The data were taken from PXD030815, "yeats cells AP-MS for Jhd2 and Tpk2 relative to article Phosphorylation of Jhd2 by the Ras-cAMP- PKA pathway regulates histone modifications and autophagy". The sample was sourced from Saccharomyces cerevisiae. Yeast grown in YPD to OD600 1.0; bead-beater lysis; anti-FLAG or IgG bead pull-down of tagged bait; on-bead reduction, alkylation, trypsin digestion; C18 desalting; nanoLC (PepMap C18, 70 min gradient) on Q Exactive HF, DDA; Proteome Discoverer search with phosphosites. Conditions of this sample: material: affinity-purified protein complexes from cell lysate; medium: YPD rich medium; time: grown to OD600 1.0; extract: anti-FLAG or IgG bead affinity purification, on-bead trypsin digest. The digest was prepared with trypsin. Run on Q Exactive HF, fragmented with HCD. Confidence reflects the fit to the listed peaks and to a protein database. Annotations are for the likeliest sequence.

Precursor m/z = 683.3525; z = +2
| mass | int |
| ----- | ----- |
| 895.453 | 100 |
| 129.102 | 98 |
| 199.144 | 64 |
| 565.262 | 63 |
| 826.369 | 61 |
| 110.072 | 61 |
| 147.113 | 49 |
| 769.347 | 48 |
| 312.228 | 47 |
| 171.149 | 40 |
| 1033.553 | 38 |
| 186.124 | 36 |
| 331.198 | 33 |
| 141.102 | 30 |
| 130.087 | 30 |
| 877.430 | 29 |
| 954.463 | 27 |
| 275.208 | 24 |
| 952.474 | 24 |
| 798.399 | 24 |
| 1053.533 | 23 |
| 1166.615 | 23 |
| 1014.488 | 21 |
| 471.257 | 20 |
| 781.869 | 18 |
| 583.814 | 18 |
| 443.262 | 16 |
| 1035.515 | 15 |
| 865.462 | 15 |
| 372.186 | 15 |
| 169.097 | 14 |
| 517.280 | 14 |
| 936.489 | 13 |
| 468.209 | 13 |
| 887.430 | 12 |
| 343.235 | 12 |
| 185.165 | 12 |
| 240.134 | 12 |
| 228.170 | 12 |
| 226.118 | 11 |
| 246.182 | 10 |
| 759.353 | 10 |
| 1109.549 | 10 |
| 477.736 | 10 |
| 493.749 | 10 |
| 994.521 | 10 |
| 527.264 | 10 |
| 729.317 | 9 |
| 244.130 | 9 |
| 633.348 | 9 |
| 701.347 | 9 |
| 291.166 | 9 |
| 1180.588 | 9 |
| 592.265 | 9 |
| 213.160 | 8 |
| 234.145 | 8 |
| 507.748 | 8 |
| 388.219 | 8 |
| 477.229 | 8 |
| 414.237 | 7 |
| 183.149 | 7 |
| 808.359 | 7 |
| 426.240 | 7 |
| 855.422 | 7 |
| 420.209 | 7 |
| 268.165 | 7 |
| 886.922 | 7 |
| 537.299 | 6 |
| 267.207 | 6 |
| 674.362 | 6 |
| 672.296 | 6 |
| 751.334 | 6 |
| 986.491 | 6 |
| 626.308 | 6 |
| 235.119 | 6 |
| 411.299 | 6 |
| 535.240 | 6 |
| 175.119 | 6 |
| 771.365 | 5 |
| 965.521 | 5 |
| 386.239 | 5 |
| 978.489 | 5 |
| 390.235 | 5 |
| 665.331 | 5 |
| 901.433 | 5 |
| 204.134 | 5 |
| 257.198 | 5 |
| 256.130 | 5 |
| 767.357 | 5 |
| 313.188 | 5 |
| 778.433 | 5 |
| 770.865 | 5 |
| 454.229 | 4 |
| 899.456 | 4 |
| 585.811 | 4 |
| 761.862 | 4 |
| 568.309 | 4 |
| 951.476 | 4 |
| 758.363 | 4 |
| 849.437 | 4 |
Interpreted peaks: 895.453 -> y9; 129.102 -> y1-H2O; 565.262 -> internal PPPSAD; 147.113 -> y1; 331.198 -> y3; 130.087 -> y1-NH3; 798.399 -> y8; 471.257 -> b4; 443.262 -> a4; 1035.515 -> b10; 372.186 -> b3; 468.209 -> internal PPSAD; 240.134 -> b2-NH3; 1109.549 -> y11; 994.521 -> y10; 701.347 -> y7; 1180.588 -> y12; 234.145 -> y2; 256.130 -> internal PSA; 313.188 -> y3-H2O; 454.229 -> b4-NH3; 568.309 -> b5
Sequence: K[+57.0215]ADVPPPSADPSK (confidence 45%); or [+57.0215]-KADVPPPSADPSK (confidence 40%)
Precursor neutral mass: 1364.690 Da